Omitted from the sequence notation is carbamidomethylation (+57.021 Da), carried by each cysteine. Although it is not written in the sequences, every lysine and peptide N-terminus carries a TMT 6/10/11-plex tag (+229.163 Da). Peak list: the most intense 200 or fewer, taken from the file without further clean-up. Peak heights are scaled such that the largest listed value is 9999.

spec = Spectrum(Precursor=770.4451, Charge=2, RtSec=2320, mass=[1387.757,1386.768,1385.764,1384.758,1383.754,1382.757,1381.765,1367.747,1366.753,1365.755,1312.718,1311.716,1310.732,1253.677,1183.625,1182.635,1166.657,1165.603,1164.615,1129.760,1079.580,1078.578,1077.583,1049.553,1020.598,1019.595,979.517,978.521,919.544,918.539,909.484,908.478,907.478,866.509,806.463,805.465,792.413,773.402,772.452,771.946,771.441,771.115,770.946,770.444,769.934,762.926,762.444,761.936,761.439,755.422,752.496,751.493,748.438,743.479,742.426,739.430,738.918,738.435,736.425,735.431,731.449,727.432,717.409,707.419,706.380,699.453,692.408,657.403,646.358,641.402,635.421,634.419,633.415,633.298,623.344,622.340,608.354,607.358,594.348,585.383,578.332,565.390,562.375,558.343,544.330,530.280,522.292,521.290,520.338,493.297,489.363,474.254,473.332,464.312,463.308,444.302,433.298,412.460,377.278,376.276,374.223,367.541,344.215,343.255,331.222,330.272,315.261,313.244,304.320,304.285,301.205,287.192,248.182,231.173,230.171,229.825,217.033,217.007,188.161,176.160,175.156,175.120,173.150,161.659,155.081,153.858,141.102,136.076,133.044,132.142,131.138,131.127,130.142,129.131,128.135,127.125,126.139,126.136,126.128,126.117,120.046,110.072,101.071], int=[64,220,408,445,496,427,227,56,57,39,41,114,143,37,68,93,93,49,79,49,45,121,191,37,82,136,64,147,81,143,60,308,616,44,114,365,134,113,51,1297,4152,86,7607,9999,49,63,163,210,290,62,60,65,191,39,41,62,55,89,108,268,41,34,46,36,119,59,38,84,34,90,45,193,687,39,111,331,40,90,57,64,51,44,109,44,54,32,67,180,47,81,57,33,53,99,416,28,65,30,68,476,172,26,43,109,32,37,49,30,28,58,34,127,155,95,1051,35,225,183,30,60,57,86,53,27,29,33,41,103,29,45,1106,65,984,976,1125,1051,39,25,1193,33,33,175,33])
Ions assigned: 376.276 [y1], 463.308 [y2], 562.375 [y3], 633.415 [y4], 748.438 [y5], 805.465 [y6], 918.539 [y7], 1019.595 [y8], 1166.657 [y9], 1253.677 [y10], 287.192 [b1], 374.223 [b2], 521.290 [b3], 622.340 [b4], 735.431 [b5], 907.478 [b7], 978.521 [b8], 1077.583 [b9], 1164.615 [b10], 717.409 [b5-18], 493.297 [a3], 594.348 [a4], 761.439 [p-18^2], 770.444 [p^2], 230.171 [intact tag], 126.117 [reporter ion], 126.128 [reporter ion], 126.136 [reporter ion], 127.125 [reporter ion], 128.135 [reporter ion], 129.131 [reporter ion], 130.142 [reporter ion], 131.138 [reporter ion], 132.142 [reporter ion isotope], 231.173 [intact tag isotope], 377.278 [y1 isotope], 464.312 [y2 isotope], 522.292 [b3 isotope], 623.344 [b4 isotope], 634.419 [y4 isotope], 635.421 [y4 2nd isotope], 761.936 [p-18^2 isotope], 762.444 [p-18^2 2nd isotope], 770.946 [p^2 isotope], 771.441 [p^2 2nd isotope], 771.946 [p^2 3rd isotope], 806.463 [y6 isotope], 908.478 [b7 isotope], 909.484 [b7 2nd isotope], 919.544 [y7 isotope], 979.517 [b8 isotope], 1020.598 [y8 isotope], 1078.578 [b9 isotope], 1079.580 [b9 2nd isotope]
Peptide call: GSFTIGDAVSK, firm, 99%
Modifications: only the fixed ones; Calculated monoisotopic mass: 1538.8710 Da; Error: +3.0 ppm; Cleavages seen: 10 of 10; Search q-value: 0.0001; Measured neutral mass: 1538.876 Da

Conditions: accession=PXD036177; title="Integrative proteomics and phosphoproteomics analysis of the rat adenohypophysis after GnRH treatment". Source organism: Rattus norvegicus. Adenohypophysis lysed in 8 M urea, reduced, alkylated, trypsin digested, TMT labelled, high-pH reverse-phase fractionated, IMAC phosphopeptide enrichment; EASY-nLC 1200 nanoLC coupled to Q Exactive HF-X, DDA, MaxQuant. Sample conditions: material: adenohypophysis; multiplexed conditions: negative control and GnRH (gonadorelin) treated. Proteins were subjected to digestion with trypsin. Fragmentation: HCD.